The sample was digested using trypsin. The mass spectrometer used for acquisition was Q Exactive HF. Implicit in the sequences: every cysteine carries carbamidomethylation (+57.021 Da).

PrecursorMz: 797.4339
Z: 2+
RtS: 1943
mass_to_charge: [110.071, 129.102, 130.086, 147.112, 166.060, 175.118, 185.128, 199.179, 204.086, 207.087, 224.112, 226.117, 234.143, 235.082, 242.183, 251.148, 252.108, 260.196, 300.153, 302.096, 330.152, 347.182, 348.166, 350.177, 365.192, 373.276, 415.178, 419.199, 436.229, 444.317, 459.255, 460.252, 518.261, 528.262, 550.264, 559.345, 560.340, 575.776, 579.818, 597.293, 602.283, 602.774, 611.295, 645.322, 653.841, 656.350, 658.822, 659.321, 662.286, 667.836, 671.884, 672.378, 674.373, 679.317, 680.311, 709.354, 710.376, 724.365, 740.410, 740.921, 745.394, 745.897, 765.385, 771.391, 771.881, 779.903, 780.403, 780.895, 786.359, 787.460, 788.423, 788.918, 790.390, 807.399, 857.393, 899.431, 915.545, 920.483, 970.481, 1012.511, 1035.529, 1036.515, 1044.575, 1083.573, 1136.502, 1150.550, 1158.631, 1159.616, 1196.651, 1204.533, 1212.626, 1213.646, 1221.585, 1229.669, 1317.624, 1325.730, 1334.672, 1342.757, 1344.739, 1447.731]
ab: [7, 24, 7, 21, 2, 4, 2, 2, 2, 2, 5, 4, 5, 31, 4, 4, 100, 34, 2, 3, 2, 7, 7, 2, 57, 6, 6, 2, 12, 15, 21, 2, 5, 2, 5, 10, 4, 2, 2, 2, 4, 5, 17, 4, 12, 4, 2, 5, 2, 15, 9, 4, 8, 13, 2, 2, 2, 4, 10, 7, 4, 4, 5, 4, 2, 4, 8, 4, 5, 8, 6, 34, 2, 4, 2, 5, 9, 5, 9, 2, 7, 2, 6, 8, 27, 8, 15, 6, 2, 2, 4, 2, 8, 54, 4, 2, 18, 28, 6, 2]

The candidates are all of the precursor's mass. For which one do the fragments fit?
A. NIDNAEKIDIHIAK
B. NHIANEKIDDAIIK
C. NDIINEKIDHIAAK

Which one? B, NHIANEKIDDAIIK. Ion matches (b and y): 3 for A, 31 for B and 4 for C.

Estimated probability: 0.99
Fragment matches: 147.112 -> y1, 260.196 -> y2, 373.276 -> y3, 444.317 -> y4, 559.345 -> y5, 674.373 -> y6, 787.460 -> y7, 915.545 -> y8, 1044.575 -> y9, 1158.631 -> y10, 579.818 -> y10++, 1229.669 -> y11, 1342.757 -> y12, 671.884 -> y12++, 740.410 -> y13++, 252.108 -> b2, 365.192 -> b3, 436.229 -> b4, 550.264 -> b5, 679.317 -> b6, 807.399 -> b7, 920.483 -> b8, 1035.529 -> b9, 518.261 -> b9++, 1150.550 -> b10, 575.776 -> b10++, 1221.585 -> b11, 611.295 -> b11++, 1334.672 -> b12, 667.836 -> b12++, 1447.731 -> b13, 129.102 -> y1-H2O, 130.086 -> y1-NH3, 242.183 -> y2-H2O, 656.350 -> y6-H2O, 1212.626 -> y11-NH3, 1325.730 -> y12-NH3, 235.082 -> b2-NH3, 347.182 -> b3-H2O, 348.166 -> b3-NH3, 419.199 -> b4-NH3, 662.286 -> b6-NH3, 790.390 -> b7-NH3, 602.283 -> b11-H2O++, 602.774 -> b11-NH3++, 1317.624 -> b12-NH3, 658.822 -> b12-H2O++, 659.321 -> b12-NH3++, 224.112 -> a2, 788.423 -> p-H2O++, 788.918 -> p-NH3++, 185.128 -> int IA, 251.148 -> int HI, 300.153 -> int DAI, 302.096 -> int DDA, 110.071 -> immonium H